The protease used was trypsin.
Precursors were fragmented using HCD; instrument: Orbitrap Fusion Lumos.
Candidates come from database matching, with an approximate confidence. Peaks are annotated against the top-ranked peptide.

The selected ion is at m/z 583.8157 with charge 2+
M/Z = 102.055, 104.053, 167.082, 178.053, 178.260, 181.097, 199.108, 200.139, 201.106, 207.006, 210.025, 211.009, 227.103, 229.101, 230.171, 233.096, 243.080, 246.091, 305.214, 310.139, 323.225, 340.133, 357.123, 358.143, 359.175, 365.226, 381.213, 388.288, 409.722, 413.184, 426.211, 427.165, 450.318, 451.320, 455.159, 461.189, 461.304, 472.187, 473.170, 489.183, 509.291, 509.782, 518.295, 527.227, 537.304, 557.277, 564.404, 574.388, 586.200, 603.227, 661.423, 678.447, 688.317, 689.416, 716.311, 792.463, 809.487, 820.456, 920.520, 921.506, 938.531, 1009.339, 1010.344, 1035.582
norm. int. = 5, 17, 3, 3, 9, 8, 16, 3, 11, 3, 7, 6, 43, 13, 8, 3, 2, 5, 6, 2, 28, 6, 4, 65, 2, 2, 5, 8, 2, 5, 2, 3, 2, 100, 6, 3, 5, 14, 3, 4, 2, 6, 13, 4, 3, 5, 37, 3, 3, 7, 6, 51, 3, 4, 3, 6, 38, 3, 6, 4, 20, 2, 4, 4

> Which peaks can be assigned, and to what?
102.055 -> imm(E), 104.053 -> imm(M), 199.108 -> internal PE-CO, 201.106 -> a2, 227.103 -> internal PE, 229.101 -> b2, 246.091 -> internal MN, 305.214 -> tag ion, 340.133 -> b3-H2O, 358.143 -> b3, 359.175 -> internal MNI, 451.320 -> y1, 461.189 -> a4, 472.187 -> internal PEMN, 489.183 -> b4, 509.291 -> y6-H2O 2+, 509.782 -> y6-NH3 2+, 518.295 -> y6 2+, 564.404 -> y2, 586.200 -> b5-NH3, 603.227 -> b5, 661.423 -> y3-NH3, 678.447 -> y3, 688.317 -> a6, 716.311 -> b6, 792.463 -> y4-NH3, 809.487 -> y4, 920.520 -> y5-H2O, 921.506 -> y5-NH3, 938.531 -> y5, 1035.582 -> y6

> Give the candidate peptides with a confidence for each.
MPEMNIK[TMTpro], 99%

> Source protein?
AHNAK nucleoprotein (Ahnak, E9Q616), residues 935 to 941.

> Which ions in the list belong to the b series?
b2, b3, b4, b5 and b6.

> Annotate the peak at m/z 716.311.
You are looking at b6 at m/z 716.311, which corresponds to the first 6 residues (MPEMNI), charge 1+.

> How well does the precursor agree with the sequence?
The error is +0.7 ppm relative to the theoretical m/z of 583.8153.